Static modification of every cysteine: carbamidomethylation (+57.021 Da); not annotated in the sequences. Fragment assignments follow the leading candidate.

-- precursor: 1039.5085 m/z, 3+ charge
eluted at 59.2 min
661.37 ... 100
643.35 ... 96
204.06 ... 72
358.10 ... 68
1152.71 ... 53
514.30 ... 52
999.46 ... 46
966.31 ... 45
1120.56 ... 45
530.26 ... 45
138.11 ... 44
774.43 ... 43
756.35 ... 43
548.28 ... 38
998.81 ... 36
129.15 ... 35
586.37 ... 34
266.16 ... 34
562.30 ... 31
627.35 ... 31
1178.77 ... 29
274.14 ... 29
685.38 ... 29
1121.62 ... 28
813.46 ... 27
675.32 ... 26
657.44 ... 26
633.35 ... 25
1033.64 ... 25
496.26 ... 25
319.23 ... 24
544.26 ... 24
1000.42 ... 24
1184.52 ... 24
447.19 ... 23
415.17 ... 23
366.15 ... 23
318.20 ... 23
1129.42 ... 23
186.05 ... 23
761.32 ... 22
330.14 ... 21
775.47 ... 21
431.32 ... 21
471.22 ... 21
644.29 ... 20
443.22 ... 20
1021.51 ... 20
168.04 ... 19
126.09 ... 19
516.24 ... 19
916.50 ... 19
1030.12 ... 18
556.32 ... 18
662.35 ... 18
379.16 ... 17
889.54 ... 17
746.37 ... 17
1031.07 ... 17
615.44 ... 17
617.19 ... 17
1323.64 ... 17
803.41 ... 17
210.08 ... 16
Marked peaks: 204.06 [y_2 +GK]; 319.23 [y_3 +D]; 274.14 [y_5^2 +EV]; 761.32 [y_7 +LT]; 1120.56 [y_10 +PYV]; 1152.71 [y_21^2]; 1323.64 [y_24^2 +DVQ]; 966.31 [y_26^3 +HL]; 358.10 [b_3 +YGH]; 471.22 [b_4 +L]; 586.37 [b_5 +D]; 685.38 [b_6 +V]; 813.46 [b_7 +Q]; 998.81 [b_18^2]; 1129.42 [b_20^2 +PY]; 1178.77 [b_21^2 +V]; 129.15 [y_1-H2O]; 186.05 [y_2-H2O]; 330.14 [a_3]; 443.22 [a_4]; 1033.64 [parent-H2O^3]; 1121.62 [y_10 13C]
Putative IDs:
1. YGHLDVQPADRGDGWLTDPYVLTEVDGK | 90%
PTMs: none
Chemical formula: C139H206N36O46
Error: +4.8 ppm
Share of listed intensity explained: 37%
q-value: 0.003
Precursor neutral mass: 3115.504 Da
Residues the ladder does not order: Y1-G2, P8-D18, P19-Y20, L22-T23, E24-V25, G27-K28

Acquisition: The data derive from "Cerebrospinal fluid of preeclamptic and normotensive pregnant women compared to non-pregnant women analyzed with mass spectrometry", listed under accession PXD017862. The sample originates from Homo sapiens. Experimental condition: material: cerebrospinal fluid. enzyme=trypsin. Fragment spectra were generated by HCD and measured on Orbitrap Fusion Lumos. Fragment tolerance: 0.5 m/z.